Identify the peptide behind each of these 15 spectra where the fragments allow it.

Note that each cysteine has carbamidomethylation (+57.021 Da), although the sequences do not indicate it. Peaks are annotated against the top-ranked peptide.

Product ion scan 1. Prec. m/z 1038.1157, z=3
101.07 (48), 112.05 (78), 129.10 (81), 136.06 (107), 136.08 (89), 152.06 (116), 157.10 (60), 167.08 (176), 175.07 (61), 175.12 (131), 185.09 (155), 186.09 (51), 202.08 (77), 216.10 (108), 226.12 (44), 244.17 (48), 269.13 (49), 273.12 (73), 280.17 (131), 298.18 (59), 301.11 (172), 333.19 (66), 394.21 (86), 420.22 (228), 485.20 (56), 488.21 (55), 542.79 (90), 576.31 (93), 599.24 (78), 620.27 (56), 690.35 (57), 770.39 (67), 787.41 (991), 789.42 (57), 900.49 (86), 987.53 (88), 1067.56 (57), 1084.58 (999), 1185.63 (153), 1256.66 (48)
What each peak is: nothing assigned
Call: not identified

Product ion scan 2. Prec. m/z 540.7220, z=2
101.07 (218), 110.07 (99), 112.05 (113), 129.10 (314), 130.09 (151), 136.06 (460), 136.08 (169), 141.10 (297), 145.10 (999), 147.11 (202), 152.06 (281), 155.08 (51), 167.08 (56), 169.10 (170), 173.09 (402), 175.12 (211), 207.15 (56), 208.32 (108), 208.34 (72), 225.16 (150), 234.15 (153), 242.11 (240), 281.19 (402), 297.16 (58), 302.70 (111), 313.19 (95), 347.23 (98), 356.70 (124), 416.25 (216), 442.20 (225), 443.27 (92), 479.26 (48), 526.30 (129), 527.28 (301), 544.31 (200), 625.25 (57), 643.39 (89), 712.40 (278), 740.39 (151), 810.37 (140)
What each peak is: 101.07 imm Q, 129.10 y1-H2O+, 130.09 y1-NH3+, 145.10 a2+, 147.11 y1+, 155.08 b2-H2O+, 173.09 b2+, 234.15 y2+, 242.11 b3-H3PO4+, 347.23 y3+, 416.25 y4-H3PO4+, 544.31 y5-H3PO4+, 625.25 y5-NH3+, 643.39 y6-H3PO4+, 810.37 y7-H3PO4+
Call: TAS[Phospho]VQS[Phospho]LSK, 0.95

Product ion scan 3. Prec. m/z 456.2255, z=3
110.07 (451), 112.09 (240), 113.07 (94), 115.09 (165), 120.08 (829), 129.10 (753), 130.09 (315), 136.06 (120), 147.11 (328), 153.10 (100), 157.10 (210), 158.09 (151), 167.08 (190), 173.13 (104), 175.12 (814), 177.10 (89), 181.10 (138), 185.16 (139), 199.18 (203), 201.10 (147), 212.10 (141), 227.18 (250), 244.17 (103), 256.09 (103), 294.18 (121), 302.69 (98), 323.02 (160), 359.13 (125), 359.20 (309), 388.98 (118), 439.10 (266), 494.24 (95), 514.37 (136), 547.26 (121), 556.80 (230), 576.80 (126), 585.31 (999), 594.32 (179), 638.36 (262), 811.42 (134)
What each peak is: nothing assigned
Call: none found

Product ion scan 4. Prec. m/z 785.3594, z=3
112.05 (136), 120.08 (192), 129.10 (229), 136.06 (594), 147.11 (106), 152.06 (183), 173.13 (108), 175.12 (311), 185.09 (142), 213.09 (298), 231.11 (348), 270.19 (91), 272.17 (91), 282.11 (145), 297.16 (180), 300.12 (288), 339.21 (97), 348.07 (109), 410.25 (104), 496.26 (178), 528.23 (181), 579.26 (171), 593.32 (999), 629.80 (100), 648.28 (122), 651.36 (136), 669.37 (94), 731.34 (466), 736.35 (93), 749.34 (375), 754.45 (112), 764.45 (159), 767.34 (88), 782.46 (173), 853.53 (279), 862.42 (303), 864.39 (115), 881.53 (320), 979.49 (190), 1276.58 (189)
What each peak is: nothing assigned
Call: not identified

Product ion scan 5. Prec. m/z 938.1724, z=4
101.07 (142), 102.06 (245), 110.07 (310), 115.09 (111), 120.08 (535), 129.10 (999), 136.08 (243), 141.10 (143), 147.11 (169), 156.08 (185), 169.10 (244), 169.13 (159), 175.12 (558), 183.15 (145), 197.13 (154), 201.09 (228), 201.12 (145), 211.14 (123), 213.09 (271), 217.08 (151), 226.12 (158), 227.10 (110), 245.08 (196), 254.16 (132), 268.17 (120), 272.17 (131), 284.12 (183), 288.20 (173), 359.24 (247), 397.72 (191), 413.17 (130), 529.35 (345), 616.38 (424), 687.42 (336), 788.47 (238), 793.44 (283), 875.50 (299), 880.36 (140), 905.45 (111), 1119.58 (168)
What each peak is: nothing assigned
Call: unassigned

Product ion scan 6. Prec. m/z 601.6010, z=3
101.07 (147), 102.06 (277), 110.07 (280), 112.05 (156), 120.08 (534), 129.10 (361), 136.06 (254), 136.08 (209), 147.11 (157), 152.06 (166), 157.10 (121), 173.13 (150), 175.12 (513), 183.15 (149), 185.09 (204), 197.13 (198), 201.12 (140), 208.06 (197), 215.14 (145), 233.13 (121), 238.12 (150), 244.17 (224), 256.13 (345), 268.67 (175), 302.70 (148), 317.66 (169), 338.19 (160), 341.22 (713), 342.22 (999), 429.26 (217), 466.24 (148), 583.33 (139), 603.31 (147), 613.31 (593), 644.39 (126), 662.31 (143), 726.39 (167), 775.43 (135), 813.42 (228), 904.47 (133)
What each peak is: 101.07 imm Q, 102.06 imm E, 120.08 imm F, 136.08 imm Y, 175.12 y1+, 338.19 y2+, 466.24 y3+, 613.31 y4+, 662.31 b6-H2O+, 726.39 y5+, 813.42 y6+
Call: ARTAS[Phospho]LT[Phospho]ESIFQYR, 0.50; alternatively ART[Phospho]ASLT[Phospho]ESIFQYR, 0.15; alternatively ART[Phospho]AS[Phospho]LTESIFQYR, 0.15
Too few site-determining ions to place the modification firmly.

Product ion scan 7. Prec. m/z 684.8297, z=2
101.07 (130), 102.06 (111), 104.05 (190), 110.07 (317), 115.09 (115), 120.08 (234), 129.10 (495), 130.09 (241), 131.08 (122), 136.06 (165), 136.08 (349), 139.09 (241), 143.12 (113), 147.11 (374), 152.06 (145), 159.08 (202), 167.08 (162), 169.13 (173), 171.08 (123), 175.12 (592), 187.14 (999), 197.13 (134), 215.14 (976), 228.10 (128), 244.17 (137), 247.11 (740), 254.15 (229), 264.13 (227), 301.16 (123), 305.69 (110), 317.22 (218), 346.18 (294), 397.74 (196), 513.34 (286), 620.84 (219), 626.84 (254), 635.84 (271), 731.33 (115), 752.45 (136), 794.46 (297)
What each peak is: nothing assigned
Call: unknown

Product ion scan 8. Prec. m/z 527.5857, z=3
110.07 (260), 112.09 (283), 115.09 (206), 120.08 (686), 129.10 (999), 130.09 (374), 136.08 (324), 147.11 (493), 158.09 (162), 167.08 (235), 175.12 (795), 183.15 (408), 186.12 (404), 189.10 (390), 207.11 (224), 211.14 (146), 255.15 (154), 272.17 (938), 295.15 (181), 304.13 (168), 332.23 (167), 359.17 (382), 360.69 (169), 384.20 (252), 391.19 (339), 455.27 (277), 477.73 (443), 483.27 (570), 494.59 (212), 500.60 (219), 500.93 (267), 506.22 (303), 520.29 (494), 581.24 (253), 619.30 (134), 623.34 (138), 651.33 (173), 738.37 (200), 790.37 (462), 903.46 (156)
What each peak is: 112.09 imm R-NH3, 158.09 y1-NH3+, 175.12 y1+, 384.20 b4-H3PO4+, 391.19 y3+, 483.27 b5-H3PO4+, 506.22 y4+, 581.24 b5+, 619.30 y5+, 790.37 y7+, 903.46 y8+
Call: RGS[Phospho]TVPLGNLDSER, 0.65; alternatively RGST[Phospho]VPLGNLDSER, 0.35
Too few site-determining ions to place the modification firmly.

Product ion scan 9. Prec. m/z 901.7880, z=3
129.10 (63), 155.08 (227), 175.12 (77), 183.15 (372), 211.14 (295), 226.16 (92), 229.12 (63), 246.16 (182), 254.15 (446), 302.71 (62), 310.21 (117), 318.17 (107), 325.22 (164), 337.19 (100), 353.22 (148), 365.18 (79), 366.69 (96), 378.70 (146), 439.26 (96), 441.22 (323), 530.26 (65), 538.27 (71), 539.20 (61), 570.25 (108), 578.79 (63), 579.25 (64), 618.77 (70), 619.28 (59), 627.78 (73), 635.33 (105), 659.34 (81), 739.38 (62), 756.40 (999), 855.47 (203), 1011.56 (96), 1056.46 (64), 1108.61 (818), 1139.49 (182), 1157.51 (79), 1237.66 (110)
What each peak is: 155.08 int. PG, 175.12 y1+, 183.15 int. PI-CO, 211.14 int. PI, 229.12 int. VE, 246.16 y2+, 254.15 int. PGV, 310.21 int. PIV, 318.17 b7-H3PO4++, 353.22 int. PGVV, 366.69 b8-H3PO4++, 378.70 y8++, 439.26 int. PIVE, 441.22 b5-H3PO4+, 530.26 b11-H3PO4++, 538.27 b6-H3PO4+, 539.20 b5+, 570.25 b11-H2O++, 578.79 b12-H3PO4++, 579.25 b11++, 618.77 b12-H2O++, 619.28 b12-H2O++ 13C, 627.78 b12++, 635.33 b7-H3PO4+, 659.34 y7+, 739.38 y8-NH3+, 756.40 y8+, 855.47 y9+, 1011.56 y11+, 1056.46 b10+, 1108.61 y12+, 1139.49 b11-H2O+, 1157.51 b11+, 1237.66 y13+
Call: ASRGS[Phospho]PPPPETPIVEPGVVPGGGIEAR, 0.80; alternatively AS[Phospho]RGSPPPPETPIVEPGVVPGGGIEAR, 0.20
Too few site-determining ions to place the modification firmly.

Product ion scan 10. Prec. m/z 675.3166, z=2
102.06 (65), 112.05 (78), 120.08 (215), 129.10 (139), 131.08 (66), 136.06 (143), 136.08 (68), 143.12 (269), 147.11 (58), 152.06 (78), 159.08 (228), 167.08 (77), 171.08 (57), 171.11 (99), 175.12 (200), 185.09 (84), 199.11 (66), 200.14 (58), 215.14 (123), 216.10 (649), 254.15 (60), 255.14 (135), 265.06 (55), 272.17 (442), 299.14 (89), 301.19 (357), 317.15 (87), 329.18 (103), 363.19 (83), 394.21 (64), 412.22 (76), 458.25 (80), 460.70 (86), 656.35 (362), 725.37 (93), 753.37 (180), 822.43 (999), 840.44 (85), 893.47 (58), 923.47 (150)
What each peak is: 131.08 a2+, 143.12 int. GI-CO, 159.08 b2+, 171.11 int. GI, 175.12 y1+, 199.11 int. TP, 215.14 int. IT, 216.10 b3+, 255.14 y2-NH3+, 265.06 int. PS[Phospho], 272.17 y2+, 301.19 a4+, 329.18 b4+, 363.19 y6-H3PO4++, 412.22 b5-H2O+, 458.25 y3+, 460.70 y7++, 656.35 y5+, 725.37 y6-H3PO4+, 822.43 y7-H3PO4+, 923.47 y8-H3PO4+
Call: TGGITPS[Phospho]PTWPR, 0.99

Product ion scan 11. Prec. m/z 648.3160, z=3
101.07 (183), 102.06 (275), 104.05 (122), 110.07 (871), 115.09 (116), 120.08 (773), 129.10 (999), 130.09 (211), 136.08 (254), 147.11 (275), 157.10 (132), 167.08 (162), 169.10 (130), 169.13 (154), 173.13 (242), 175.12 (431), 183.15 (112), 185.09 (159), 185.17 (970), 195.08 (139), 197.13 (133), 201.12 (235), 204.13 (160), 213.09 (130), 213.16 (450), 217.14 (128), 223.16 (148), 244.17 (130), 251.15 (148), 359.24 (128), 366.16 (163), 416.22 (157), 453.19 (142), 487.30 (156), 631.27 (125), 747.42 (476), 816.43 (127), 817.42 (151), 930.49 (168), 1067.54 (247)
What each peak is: 101.07 imm Q, 104.05 imm M, 110.07 imm H, 136.08 imm Y, 157.10 int. SP-CO, 167.08 int. SP-H2O, 173.13 int. LS-CO, 175.12 y1+, 185.09 int. SP, 185.17 a2+, 201.12 int. LS, 213.16 b2+, 223.16 int. HI-CO, 251.15 int. HI, 359.24 y3+, 366.16 int. PMH, 453.19 int. SPMH, 487.30 y4+, 747.42 y6+, 816.43 y7-H3PO4+, 930.49 y8-H3PO4+, 1067.54 y9-H3PO4+
Call: VLSPMHIHNS[Phospho]PYQLAR, 0.99

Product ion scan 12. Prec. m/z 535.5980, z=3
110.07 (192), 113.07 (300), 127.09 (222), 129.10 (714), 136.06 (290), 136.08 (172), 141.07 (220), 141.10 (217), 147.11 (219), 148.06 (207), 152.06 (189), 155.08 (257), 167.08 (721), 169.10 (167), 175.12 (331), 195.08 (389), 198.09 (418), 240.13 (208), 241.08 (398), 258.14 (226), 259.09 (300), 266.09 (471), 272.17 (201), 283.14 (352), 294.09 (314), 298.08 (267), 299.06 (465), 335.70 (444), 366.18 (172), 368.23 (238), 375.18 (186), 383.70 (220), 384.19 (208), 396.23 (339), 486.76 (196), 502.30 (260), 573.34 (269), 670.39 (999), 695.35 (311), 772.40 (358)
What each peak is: 129.10 y1-H2O+, 141.07 b2-H3PO4+, 147.11 y1+, 198.09 b3-H3PO4+, 240.13 int. AAP, 258.14 y2-NH3+, 283.14 int. PAGG, 335.70 y7++, 383.70 b9-H3PO4++, 384.19 int. PTNA, 396.23 int. PAGGI, 502.30 y5+, 573.34 y6+, 670.39 y7+, 695.35 b8-H3PO4+
Call: S[Phospho]AGGKPTNAAPAGGIQK, 0.98

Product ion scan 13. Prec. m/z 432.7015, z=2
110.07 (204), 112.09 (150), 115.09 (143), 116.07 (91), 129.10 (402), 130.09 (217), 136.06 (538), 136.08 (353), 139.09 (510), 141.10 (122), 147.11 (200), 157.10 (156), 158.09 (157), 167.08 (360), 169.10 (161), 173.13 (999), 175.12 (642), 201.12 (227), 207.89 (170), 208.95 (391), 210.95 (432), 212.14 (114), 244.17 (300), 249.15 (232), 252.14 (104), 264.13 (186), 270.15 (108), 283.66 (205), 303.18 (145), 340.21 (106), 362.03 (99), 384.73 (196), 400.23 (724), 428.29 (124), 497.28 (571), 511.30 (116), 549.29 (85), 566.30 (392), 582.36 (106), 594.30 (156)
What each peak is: 112.09 imm R-NH3, 158.09 y1-NH3+, 173.13 a2+, 175.12 y1+, 201.12 b2+, 249.15 y4++, 270.15 b3-H3PO4+, 283.66 y5-H3PO4++, 303.18 y2+, 400.23 y3+, 497.28 y4+, 566.30 y5-H3PO4+
Call: SLS[Phospho]PPQR, 0.99

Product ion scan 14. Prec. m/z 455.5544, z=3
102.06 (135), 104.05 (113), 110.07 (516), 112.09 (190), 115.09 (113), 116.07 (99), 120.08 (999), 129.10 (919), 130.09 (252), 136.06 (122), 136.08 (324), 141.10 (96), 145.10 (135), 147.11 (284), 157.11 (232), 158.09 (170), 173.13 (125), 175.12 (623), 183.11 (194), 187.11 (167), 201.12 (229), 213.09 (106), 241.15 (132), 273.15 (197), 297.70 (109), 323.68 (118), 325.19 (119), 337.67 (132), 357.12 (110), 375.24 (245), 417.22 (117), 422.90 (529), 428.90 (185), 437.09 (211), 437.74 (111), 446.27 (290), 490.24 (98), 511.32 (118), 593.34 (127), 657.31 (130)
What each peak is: 102.06 imm E, 112.09 imm R-NH3, 120.08 imm F, 136.08 imm Y, 157.11 b2++, 158.09 y1-NH3+, 173.13 int. SL-CO, 175.12 y1+, 183.11 int. SL-H2O, 201.12 int. SL, 273.15 b4-H3PO4++, 337.67 b5-H3PO4++, 375.24 y3+, 422.90 precursor-H3PO4+++, 446.27 y4+, 490.24 b8-H3PO4++, 593.34 y5+
Call: RRYS[Phospho]EFASLR, 0.99

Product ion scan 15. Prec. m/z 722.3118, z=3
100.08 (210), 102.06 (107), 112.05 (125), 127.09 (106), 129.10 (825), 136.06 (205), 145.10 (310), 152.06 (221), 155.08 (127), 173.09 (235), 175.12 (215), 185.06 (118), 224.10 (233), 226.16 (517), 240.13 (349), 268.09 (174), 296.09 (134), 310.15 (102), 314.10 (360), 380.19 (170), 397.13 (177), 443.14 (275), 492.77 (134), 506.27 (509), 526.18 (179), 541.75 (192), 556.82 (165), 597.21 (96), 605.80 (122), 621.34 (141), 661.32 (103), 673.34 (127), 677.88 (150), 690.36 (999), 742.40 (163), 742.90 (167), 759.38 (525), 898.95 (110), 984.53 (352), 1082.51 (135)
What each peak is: nothing assigned
Call: no confident match

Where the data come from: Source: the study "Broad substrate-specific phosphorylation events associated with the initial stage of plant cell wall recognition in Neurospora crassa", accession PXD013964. The sample derives from Neurospora crassa. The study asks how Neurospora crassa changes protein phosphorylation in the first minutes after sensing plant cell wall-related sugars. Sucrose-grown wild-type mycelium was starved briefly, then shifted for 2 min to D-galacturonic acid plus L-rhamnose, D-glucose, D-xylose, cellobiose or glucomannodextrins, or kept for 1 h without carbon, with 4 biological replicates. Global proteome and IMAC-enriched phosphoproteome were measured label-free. These spectra were measured on Q Exactive.